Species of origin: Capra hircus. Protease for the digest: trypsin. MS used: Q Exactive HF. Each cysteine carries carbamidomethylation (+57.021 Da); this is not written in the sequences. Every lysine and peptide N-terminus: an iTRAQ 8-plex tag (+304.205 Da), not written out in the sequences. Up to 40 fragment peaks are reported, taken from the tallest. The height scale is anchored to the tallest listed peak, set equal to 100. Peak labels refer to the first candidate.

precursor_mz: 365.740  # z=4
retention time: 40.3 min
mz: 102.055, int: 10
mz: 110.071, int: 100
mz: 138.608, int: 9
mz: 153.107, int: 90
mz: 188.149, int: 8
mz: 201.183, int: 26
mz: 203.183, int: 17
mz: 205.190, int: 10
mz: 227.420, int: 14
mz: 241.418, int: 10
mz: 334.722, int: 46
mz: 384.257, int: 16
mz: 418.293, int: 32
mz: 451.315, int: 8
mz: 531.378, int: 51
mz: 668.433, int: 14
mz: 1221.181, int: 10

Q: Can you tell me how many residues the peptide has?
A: The peptide has 7 residues.

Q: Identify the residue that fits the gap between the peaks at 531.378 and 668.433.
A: The match is histidine (H): gap 137.055, residue mass 137.059.

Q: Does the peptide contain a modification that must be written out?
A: None.

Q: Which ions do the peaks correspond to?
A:
- 102.06: immonium E
- 110.07: immonium H
- 334.72: b3^2
- 384.26: b4^2
- 418.29: b1
- 451.32: y1
- 531.38: b2
- 668.43: b3

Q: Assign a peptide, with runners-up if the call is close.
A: IIHVLEK (confidence 99%)

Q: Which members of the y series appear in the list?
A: y1.

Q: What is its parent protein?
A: BAG domain-containing protein (A0A8C2PAD9), residues 383 to 389 (shared; other genes: 1).

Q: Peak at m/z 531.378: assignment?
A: The ion observed at m/z 531.378 is b2. It represents the first 2 residues (II), charge 1+.

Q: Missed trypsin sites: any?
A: It has none.